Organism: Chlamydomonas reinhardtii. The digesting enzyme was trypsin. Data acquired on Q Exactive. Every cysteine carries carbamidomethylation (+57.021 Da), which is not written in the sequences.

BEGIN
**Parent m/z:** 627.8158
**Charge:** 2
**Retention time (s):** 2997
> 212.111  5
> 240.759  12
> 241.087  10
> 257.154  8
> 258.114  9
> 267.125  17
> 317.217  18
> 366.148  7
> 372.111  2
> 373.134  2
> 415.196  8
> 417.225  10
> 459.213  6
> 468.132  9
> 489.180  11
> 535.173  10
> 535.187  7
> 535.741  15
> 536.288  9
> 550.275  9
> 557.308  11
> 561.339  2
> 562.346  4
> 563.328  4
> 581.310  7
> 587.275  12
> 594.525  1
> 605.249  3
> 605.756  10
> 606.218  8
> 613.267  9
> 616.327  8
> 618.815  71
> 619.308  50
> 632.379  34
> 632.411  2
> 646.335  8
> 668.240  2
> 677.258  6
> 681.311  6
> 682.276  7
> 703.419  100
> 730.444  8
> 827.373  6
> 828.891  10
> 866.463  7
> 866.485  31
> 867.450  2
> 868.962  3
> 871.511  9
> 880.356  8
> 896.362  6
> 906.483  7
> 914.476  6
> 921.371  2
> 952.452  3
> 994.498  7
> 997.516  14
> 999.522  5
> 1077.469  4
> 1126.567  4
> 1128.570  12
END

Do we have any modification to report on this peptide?
Nope.

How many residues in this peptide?
The peptide is 11 residues long.

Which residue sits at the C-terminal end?
Lysine, i.e. K.

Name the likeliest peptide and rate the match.
QEMYAAMLAVK
Posterior probability: 99%

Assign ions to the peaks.
317.217 → y3
561.339 → y5
632.379 → y6
703.419 → y7
866.485 → y8
997.516 → y9
1126.567 → y10
535.187 → b4-NH3
605.249 → b5-H2O
606.218 → b5-NH3
677.258 → b6-NH3
921.371 → b8-NH3
618.815 → p-H2O++
619.308 → p-NH3++
366.148 → internal MYA